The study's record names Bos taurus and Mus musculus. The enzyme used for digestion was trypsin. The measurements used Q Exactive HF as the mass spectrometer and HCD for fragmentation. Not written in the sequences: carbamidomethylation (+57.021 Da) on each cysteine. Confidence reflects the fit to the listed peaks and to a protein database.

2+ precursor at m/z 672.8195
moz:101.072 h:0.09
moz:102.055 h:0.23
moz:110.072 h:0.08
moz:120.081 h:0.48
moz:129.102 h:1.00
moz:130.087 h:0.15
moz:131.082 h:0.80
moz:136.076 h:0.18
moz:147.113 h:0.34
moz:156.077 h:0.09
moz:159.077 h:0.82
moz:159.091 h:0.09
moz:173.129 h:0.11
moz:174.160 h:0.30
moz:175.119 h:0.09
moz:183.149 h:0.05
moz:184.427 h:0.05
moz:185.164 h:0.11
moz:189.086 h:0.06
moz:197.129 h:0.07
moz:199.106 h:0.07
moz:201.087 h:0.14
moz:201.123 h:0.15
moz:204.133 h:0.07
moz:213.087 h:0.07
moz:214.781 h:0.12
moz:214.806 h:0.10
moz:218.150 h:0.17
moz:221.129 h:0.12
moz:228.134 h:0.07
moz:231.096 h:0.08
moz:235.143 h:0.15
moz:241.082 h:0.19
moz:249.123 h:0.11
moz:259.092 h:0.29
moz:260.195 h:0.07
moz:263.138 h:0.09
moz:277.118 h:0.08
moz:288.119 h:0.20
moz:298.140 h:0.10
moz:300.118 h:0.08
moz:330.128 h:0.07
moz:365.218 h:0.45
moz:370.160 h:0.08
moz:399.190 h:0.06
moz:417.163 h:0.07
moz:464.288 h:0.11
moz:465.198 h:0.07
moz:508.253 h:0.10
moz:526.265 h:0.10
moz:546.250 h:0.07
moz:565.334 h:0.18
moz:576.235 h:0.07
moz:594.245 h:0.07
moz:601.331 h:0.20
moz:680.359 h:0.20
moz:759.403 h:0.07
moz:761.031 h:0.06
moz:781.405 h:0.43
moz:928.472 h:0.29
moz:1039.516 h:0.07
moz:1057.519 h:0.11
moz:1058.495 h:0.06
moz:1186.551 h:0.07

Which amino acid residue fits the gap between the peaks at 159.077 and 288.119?
Delta = 129.042; match: glutamate (E) (residue mass 129.043).

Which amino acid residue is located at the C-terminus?
Lysine (K).

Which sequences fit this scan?
SAEEFTDTVFAK
Reliability: 99%

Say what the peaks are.
  147.113 y1 +K
  218.150 y2 +A
  365.218 y3 +F
  464.288 y4 +V
  565.334 y5 +T
  680.359 y6 +D
  781.405 y7 +T
  928.472 y8 +F
  1057.519 y9 +E
  1186.551 y10 +E
  159.077 b2 +SA
  288.119 b3 +E
  417.163 b4 +E
  129.102 y1-H2O
  130.087 y1-NH3
  201.123 y2-NH3
  1039.516 y9-H2O
  131.082 a2
  201.087 internal AE
  221.129 internal FT-CO
  231.096 internal EE-CO
  241.082 internal EE-H2O
  249.123 internal FT
  259.092 internal EE
  277.118 internal EF
  330.128 internal AEE
  465.198 internal FTDT
  102.055 E immonium
  120.081 F immonium